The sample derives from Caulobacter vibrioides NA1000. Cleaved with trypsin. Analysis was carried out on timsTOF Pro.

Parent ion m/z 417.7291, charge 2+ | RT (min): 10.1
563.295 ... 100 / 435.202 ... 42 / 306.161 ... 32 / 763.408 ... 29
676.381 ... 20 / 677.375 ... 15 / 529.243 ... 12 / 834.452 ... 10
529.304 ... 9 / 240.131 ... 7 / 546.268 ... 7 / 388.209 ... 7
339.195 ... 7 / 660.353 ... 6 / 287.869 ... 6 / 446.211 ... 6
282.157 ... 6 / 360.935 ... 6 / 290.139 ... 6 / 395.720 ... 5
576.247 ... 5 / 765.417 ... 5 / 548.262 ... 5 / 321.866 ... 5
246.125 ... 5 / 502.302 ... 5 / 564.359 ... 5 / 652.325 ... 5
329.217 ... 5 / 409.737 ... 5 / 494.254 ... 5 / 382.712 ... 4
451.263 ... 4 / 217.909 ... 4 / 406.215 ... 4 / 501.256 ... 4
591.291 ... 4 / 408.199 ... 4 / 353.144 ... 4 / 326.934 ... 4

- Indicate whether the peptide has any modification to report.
  The answer is no.

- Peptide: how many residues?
  7 residues long.

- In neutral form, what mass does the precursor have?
  A neutral mass of 833.444 Da follows from (m/z − 1.00728) × 2.

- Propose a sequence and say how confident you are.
  ASLKEMR (0.99)

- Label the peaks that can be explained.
  282.157 → y4^2
306.161 → y2
329.217 → int(SLK)
435.202 → y3
529.304 → b5
546.268 → y4-NH3
563.295 → y4
676.381 → y5
763.408 → y6
834.452 → prec

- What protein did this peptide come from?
  ATP synthase gamma chain (atpG, B8H5I1), residues 2 to 8.

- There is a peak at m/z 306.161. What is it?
  Identity of m/z 306.161: y2 - the last 2 residues (MR), charge 1+.

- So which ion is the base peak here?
  The m/z 563.295 peak is y4, meaning the last 4 residues (KEMR), charge 1+.

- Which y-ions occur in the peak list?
  y2, y3, y4, y5 and y6.